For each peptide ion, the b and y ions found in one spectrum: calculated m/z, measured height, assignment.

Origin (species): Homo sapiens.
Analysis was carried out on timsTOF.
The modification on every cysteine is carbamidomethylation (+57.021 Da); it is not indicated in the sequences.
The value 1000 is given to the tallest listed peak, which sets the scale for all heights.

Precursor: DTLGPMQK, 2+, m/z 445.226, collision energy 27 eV
-----
217.082;267 = b2
275.171;137 = y2
330.166;76 = b3
406.212;146 = y3
503.265;120 = y4
560.286;1000 = y5
615.281;99 = b6
673.370;530 = y6
743.339;123 = b7
774.418;121 = y7
-----

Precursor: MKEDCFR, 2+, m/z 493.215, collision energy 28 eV
-----
260.143;59 = b2
322.187;58 = y2
389.185;16 = b3
482.218;77 = y3
504.212;23 = b4
597.245;277 = y4
664.243;54 = b5
726.288;1000 = y5
811.311;41 = b6
854.383;130 = y6
-----

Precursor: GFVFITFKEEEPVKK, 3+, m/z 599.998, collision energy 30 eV
-----
275.208;210 = y2
304.166;127 = b3
451.234;72 = b4
471.329;301 = y4
493.779;87 = y8(2+)
564.318;54 = b5
567.314;300 = y9(2+)
600.372;112 = y5
617.838;179 = y10(2+)
665.366;41 = b6
674.380;156 = y11(2+)
729.414;232 = y6
747.914;1000 = y12(2+)
797.448;483 = y13(2+)
858.457;124 = y7
986.552;60 = y8
1133.620;51 = y9
1198.614;54 = b10
1234.668;62 = y10
-----

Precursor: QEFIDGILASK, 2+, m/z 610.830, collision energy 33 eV
-----
258.108;653 = b2
305.182;176 = y3
405.177;688 = b3
418.266;426 = y4
588.372;523 = y6
633.288;676 = b5
690.309;170 = b6
703.398;1000 = y7
816.483;335 = y8
916.477;392 = b8
963.551;222 = y9
1092.594;318 = y10
-----

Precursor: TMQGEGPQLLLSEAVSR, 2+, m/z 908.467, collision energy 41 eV
-----
262.151;496 = y2
361.219;557 = y3
418.175;1000 = b4
432.257;649 = y4
547.218;382 = b5
561.299;748 = y5
604.240;458 = b6
648.331;794 = y6
761.415;237 = y7
829.351;588 = b8
874.499;832 = y8
942.435;374 = b9
987.583;267 = y9
1055.519;313 = b10
1115.642;229 = y10
1168.603;389 = b11
1212.695;527 = y11
1269.716;519 = y12
1384.678;359 = b13
1455.715;527 = b14
1455.780;435 = y14
-----

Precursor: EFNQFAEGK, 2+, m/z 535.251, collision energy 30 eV
-----
204.134;398 = y2
277.118;367 = b2
333.177;847 = y3
391.161;248 = b3
404.214;1000 = y4
519.220;248 = b4
551.282;442 = y5
666.288;330 = b5
679.341;500 = y6
737.325;357 = b6
793.384;891 = y7
866.368;255 = b7
923.389;190 = b8
940.452;88 = y8
-----

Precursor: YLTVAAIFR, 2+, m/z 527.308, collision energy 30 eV
-----
277.155;285 = b2
322.187;211 = y2
378.202;300 = b3
435.271;319 = y3
477.271;185 = b4
506.309;207 = y4
577.346;1000 = y5
676.414;596 = y6
777.462;344 = y7
879.497;156 = b8
890.546;341 = y8
-----

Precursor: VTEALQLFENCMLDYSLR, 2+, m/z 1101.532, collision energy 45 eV
-----
288.203;708 = y2
330.166;602 = b3
375.235;708 = y3
401.203;813 = b4
514.287;374 = b5
538.298;504 = y4
642.346;488 = b6
653.325;569 = y5
755.430;764 = b7
766.409;276 = y6
897.450;780 = y7
902.498;268 = b8
1031.541;358 = b9
1171.523;528 = y9
1300.566;252 = y10
1549.739;715 = b13
1560.719;301 = y12
1688.777;1000 = y13
-----

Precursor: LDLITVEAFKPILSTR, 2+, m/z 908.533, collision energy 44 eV
-----
229.118;452 = b2
342.202;249 = b3
363.199;326 = y3
455.286;369 = b4
476.283;182 = y4
556.334;219 = b5
655.403;298 = b6
686.420;1000 = y6
784.445;182 = b7
814.515;268 = y7
855.482;225 = b8
961.583;680 = y8
1002.551;77 = b9
1032.620;329 = y9
1161.663;317 = y10
1227.698;203 = b11
1260.731;126 = y11
1361.779;243 = y12
1540.899;169 = b14
-----

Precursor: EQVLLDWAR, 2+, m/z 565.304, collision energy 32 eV
-----
246.156;354 = y2
258.108;198 = b2
357.177;399 = b3
432.235;268 = y3
470.261;317 = b4
547.262;876 = y4
583.345;173 = b5
660.346;214 = y5
773.430;1000 = y6
872.499;230 = y7
-----

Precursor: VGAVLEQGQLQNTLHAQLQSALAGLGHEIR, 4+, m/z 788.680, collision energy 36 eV
-----
228.134;354 = b3
288.203;203 = y2
306.167;213 = y5(2+)
327.203;672 = b4
362.709;149 = y6(2+)
391.219;254 = y7(2+)
417.246;175 = y3
426.738;121 = y8(2+)
440.287;111 = b5
483.280;165 = y9(2+)
498.280;171 = y14(3+)
518.799;320 = y10(2+)
554.305;177 = y4
562.315;179 = y11(2+)
569.329;439 = b6
611.326;475 = y5
626.344;324 = y12(2+)
682.886;131 = y13(2+)
697.388;316 = b7
724.410;117 = y6
754.409;320 = b8
781.432;801 = y7
782.434;352 = y15(2+)
850.963;191 = y16(2+)
852.469;1000 = y8
882.468;396 = b9
894.474;155 = b17(2+)
907.505;171 = y17(2+)
951.016;493 = b18(2+)
958.029;97 = y18(2+)
965.553;131 = y9
995.552;105 = b10
1015.045;318 = b19(2+)
1015.051;330 = y19(2+)
1036.590;103 = y10
1058.561;95 = b20(2+)
1079.080;78 = y20(2+)
1094.079;89 = b21(2+)
1123.611;133 = b11
1123.622;123 = y11
1135.622;268 = y21(2+)
1199.651;284 = y22(2+)
1214.651;161 = b24(2+)
1228.162;95 = y23(2+)
1237.654;68 = b12
1251.680;76 = y12
1292.191;141 = y24(2+)
1299.704;147 = b26(2+)
1364.765;83 = y13
1451.785;203 = b14
-----